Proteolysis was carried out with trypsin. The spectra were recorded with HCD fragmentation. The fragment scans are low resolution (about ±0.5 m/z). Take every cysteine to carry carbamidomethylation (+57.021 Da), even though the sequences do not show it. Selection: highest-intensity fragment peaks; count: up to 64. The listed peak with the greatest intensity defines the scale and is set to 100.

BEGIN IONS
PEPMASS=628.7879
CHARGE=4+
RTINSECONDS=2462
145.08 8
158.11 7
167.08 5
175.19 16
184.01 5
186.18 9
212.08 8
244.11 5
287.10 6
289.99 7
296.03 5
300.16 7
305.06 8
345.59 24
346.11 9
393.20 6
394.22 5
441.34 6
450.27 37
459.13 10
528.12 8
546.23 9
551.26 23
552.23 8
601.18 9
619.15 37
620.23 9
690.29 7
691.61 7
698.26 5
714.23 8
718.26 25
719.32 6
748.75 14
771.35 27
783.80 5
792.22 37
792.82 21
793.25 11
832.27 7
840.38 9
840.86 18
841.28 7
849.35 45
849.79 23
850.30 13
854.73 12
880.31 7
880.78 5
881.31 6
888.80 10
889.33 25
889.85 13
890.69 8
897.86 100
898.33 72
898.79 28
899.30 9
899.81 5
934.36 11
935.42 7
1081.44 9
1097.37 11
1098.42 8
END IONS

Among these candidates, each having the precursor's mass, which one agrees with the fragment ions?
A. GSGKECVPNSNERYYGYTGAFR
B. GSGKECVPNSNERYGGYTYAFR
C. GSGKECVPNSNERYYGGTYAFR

Answer: A
Ion matches (b and y): 19 for A, 16 for B and 17 for C.

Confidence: 99%
Matched peaks:
m/z 897.86: y15^2
m/z 849.35: y14^2
m/z 619.15: b6
m/z 792.22: y13^2
m/z 450.27: y4
m/z 771.35: y7
m/z 718.26: b7
m/z 889.33: y15-NH3^2 or y15-H2O^2
m/z 551.26: y5
m/z 175.19: y1
m/z 748.75: y12^2
m/z 1097.37: y9
m/z 934.36: y8
m/z 459.13: b5
m/z 840.38: y14-H2O^2
m/z 620.23: b6 isotope
m/z 601.18: b6-H2O
m/z 714.23: y6
m/z 1098.42: y9 isotope
m/z 552.23: y5 isotope
m/z 145.08: b2
m/z 305.06: y2-NH3
m/z 690.29: a7
m/z 158.11: y1-NH3
m/z 935.42: y8 isotope
m/z 719.32: b7 isotope
m/z 393.20: y3
m/z 184.01: b3-H2O